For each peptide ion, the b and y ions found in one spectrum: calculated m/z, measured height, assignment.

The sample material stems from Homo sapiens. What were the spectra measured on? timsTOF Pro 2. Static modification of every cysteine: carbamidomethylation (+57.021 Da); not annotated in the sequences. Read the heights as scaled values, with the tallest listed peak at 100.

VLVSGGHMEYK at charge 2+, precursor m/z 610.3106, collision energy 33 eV
  310.18: 87 y2+
  456.28: 23 b5+
  570.26: 42 y4+
  764.34: 62 y6+
  821.36: 38 y7+
  908.39: 100 y8+
  1007.46: 25 y9+

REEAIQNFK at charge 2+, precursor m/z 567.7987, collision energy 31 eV
  294.18: 32 y2+
  408.22: 25 y3+
  415.19: 40 b3+
  486.23: 72 b4+
  536.28: 25 y4+
  599.31: 98 b5+
  649.37: 16 y5+
  720.40: 22 y6+
  727.37: 100 b6+
  841.42: 95 b7+
  978.49: 13 y8+
  988.48: 32 b8+

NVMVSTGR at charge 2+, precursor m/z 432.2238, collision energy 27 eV
  214.12: 23 b2+
  333.19: 12 y3+
  345.16: 20 b3+
  420.22: 48 y4+
  519.29: 100 y5+
  632.31: 17 b6+
  650.33: 99 y6+
  749.40: 6 y7+

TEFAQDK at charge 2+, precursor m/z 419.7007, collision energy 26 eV
  231.10: 25 b2+
  262.14: 25 y2+
  378.17: 7 b3+
  390.20: 40 y3+
  449.20: 21 b4+
  461.24: 81 y4+
  577.26: 21 b5+
  608.30: 100 y5+
  737.35: 24 y6+

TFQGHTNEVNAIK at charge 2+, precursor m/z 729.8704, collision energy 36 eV
  260.20: 100 y2+
  331.23: 38 y3+
  377.18: 67 b3+
  445.28: 47 y4+
  544.35: 10 y5+
  571.26: 52 b5+
  672.31: 22 b6+
  787.43: 40 y7+
  888.48: 28 y8+
  915.40: 10 b8+
  1014.46: 24 b9+
  1082.56: 10 y10+
  1199.54: 10 b11+
  1210.62: 12 y11+

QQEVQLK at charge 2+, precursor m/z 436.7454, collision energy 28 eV
  260.20: 53 y2+
  388.26: 26 y3+
  485.24: 51 b4+
  487.32: 26 y4+
  613.29: 39 b5+
  616.37: 100 y5+
  726.38: 11 b6+
  744.43: 27 y6+

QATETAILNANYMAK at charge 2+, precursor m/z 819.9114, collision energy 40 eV
  301.15: 88 b3+
  349.19: 100 y3+
  512.25: 52 y4+
  602.28: 86 b6+
  697.33: 62 y6+
  811.38: 52 y7+
  924.46: 57 y8+
  1037.54: 60 y9+
  1108.58: 48 y10+
  1209.63: 24 y11+

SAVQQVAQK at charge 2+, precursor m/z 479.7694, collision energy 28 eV
  258.14: 27 b3+
  275.17: 19 y2+
  346.21: 36 y3+
  445.28: 28 y4+
  514.26: 17 b5+
  573.34: 100 y5+
  613.33: 18 b6+
  684.37: 28 b7+
  701.39: 68 y6+
  800.46: 31 y7+
  871.50: 10 y8+